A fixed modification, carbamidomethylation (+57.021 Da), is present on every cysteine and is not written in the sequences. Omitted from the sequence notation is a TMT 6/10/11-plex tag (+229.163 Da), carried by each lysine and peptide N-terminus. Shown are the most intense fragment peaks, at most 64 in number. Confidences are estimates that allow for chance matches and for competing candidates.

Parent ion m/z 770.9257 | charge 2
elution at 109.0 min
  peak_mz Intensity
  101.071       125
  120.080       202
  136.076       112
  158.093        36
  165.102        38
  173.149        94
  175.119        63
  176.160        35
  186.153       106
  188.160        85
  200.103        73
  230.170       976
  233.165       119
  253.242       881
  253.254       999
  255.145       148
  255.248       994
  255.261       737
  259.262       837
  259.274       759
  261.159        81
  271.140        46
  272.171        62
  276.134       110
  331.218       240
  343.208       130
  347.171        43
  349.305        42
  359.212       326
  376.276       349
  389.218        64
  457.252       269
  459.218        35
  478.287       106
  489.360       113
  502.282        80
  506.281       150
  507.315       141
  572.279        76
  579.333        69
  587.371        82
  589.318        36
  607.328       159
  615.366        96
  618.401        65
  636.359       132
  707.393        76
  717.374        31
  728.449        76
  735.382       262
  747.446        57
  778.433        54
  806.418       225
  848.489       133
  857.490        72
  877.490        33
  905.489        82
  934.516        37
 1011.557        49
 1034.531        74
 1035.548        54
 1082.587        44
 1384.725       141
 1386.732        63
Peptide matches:
1. EFTQAVEMK [0.99]
Chemical formula: C63[13C]8H115N13[15N]2O20S | Monoisotopic mass: 1539.8373 Da | Precursor mass error: -0.3 ppm | Backbone bonds with an ion: 8 of 8 | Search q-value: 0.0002 | Protein match: Prohibitin (MGAL_10B041228, A0A8B6G5S6) | Protein positions: 176-184 | Taxon: Mytilus galloprovincialis | Residues the ladder does not order: none
Fragment matches: {"230.170": "whole tag", "376.276": "y1", "359.212": "b1", "735.382": "b4", "331.218": "a1", "806.418": "b5", "120.080": "imm(F)", "607.328": "b3", "506.281": "b2", "507.315": "y2", "636.359": "y3", "101.071": "imm(Q)", "478.287": "a2", "905.489": "b6", "707.393": "a4", "1034.531": "b7", "579.333": "a3", "778.433": "a5", "934.516": "y6", "589.318": "b3-H2O", "717.374": "b4-H2O"}

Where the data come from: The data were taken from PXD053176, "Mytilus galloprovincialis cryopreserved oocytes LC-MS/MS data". The sample is from Mytilus galloprovincialis. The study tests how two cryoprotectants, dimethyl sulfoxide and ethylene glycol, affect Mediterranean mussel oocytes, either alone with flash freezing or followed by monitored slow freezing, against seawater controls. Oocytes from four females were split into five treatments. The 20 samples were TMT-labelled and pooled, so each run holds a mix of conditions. Sample details: material: oocytes; multiplexed conditions: seawater control, DMSO 1.5 M, ethylene glycol 1.5 M, each cryoprotectant with flash freezing or monitored slow freezing; fraction: 3. Proteins were proteolysed with trypsin. Acquisition instrument: LTQ Orbitrap Elite.